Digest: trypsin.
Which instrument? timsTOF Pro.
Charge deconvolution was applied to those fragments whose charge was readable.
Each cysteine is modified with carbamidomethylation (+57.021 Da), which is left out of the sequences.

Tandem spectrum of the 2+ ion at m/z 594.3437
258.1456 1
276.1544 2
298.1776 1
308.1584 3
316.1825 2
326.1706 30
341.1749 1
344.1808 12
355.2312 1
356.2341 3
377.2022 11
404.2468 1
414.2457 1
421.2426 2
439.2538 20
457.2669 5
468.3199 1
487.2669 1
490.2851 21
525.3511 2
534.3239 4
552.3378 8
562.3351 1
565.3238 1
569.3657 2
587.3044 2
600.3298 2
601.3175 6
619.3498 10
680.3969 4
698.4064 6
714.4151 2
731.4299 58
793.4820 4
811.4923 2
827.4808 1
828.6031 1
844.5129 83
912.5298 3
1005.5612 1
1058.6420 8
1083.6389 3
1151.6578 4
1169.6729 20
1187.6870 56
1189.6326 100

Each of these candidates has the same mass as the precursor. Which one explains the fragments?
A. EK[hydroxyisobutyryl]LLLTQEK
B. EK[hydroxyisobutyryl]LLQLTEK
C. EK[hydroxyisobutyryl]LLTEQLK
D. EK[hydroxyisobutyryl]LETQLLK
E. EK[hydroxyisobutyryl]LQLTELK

Answer: B

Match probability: 90%
Peak identities:
mz,ion
276.15,y2
377.20,y3
490.29,y4
731.43,y6
844.51,y7
1058.64,y8
344.18,b2
457.27,b3
698.41,b5
811.49,b6
912.53,b7
258.15,y2-H2O
600.33,y5-H2O
601.32,y5-NH3
827.48,y7-NH3
414.25,y7-NH3^2
326.17,b2-H2O
439.25,b3-H2O
552.34,b4-H2O
680.40,b5-H2O
793.48,b6-H2O
316.18,a2
1187.69,prec
355.23,int. LLQ
468.32,int. LLQL
569.37,int. K[hydroxyisobutyryl]LLQ